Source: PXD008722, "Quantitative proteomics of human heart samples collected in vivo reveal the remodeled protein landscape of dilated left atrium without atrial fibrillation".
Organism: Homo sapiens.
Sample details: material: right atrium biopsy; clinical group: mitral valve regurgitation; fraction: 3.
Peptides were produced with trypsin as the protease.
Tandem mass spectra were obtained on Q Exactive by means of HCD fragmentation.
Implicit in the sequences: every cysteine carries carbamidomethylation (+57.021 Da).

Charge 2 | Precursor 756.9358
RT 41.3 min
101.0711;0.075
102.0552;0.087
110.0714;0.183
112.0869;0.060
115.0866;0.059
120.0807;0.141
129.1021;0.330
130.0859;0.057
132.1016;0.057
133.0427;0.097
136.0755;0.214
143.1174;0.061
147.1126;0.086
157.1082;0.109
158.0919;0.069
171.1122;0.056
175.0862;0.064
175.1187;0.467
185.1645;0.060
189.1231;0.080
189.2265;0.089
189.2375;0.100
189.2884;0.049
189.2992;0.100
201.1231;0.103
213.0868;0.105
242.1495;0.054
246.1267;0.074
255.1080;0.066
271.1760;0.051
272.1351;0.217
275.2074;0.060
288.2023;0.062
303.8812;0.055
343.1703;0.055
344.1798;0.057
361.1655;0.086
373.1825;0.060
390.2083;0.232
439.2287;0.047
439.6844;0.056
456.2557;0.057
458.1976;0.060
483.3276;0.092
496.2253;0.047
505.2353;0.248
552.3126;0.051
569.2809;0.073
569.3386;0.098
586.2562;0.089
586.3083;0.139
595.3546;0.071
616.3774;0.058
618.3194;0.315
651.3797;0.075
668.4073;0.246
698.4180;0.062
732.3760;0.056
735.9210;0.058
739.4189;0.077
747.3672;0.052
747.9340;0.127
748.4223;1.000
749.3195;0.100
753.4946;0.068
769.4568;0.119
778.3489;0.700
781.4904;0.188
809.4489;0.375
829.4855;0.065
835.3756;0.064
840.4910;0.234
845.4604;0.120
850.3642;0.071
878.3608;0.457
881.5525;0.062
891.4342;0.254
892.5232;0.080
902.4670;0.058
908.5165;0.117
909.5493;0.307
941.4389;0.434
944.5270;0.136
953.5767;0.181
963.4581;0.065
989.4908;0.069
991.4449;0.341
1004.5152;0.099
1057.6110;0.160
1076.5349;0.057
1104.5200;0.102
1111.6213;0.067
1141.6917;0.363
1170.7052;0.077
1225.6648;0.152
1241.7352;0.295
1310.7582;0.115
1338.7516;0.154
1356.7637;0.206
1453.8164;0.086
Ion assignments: {"y(1)+": 175.12, "y(2)+": 288.20, "y(5)+": 732.38, "y(6)+": 845.46, "y(7)+": 944.53, "y(8)+": 1057.61, "y(9)+": 1170.71, "y(10)+": 1241.74, "y(11)+": 1356.76, "b(2)+": 272.14, "b(3)+": 343.17, "b(4)+": 456.26, "b(5)+": 569.34, "b(6)+": 668.41, "b(7)+": 781.49, "b(8)+": 909.55, "b(9)+": 1111.62, "b(10)+": 1225.66, "b(11)+": 1338.75, "y(1)-H2O+": 157.11, "y(1)-NH3+": 158.09, "y(2)-NH3+": 271.18, "y(4)-H2O+": 586.31, "b(2)-NH3+": 255.11, "b(4)-NH3+": 439.23, "b(5)-NH3+": 552.31, "b(6)-NH3+": 651.38, "b(8)-NH3+": 892.52, "a(7)+": 753.49, "a(8)+": 881.55, "a(11)+": 1310.76, "p-H2O++": 747.93, "p-NH3++": 748.42, "imm. Q": 101.07, "imm. R-NH3": 112.09}
Best match: RDALLVIQW[+15.9949]NIR, 90%
Calculated mass: 1511.8572 Da
Bond coverage: 11 of 11
Protein's organism: Homo sapiens
Measured neutral mass: 1511.857 Da
Stretches of unproven order: none